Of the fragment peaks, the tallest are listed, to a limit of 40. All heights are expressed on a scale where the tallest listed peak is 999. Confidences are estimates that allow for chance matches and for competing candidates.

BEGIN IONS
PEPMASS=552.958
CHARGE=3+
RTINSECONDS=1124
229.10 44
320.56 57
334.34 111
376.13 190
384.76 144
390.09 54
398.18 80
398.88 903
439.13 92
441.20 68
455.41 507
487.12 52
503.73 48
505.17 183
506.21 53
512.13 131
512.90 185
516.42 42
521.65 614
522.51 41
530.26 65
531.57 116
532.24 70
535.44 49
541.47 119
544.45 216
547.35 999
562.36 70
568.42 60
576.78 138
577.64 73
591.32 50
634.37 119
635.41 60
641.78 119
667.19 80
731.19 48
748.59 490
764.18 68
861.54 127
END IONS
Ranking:
1. (tmt)-DANHEINEEK(tmt): high
Molecular formula: C64[13C]8H115N17[15N]2O25
Monoisotopic mass: 1655.8521 Da
Share of listed intensity explained: 50%
Bond coverage: 7 of 9
Protein match: Kalirin (Kalrn, A2CG49)
Organism: Mus musculus
Explained peaks: 376.13 y1, 505.17 y2, 634.37 y3, 748.59 y4, 861.54 y5, 530.26 b3, 667.19 b4, 334.34 b4 2+, 398.88 b5 2+, 455.41 b6 2+, 576.78 b8 2+, 641.78 b9 2+, 398.18 b2-H2O, 512.13 b7 2+ or b3-H2O, 506.21 y2 isotope, 635.41 y3 isotope

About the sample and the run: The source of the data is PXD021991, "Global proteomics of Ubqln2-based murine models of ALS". Species listed for the study: Homo sapiens and Mus musculus. Experimental condition: material: hippocampus; tmt channels: Ubqln2 knockout and wild type littermates mixed; method: TMT10-plex SPS-MS3, Orbitrap Fusion; fraction: 4. Proteins were proteolysed with trypsin. The data were collected using CID fragmentation. Low-resolution MS/MS; allow 0.5 m/z on fragment masses.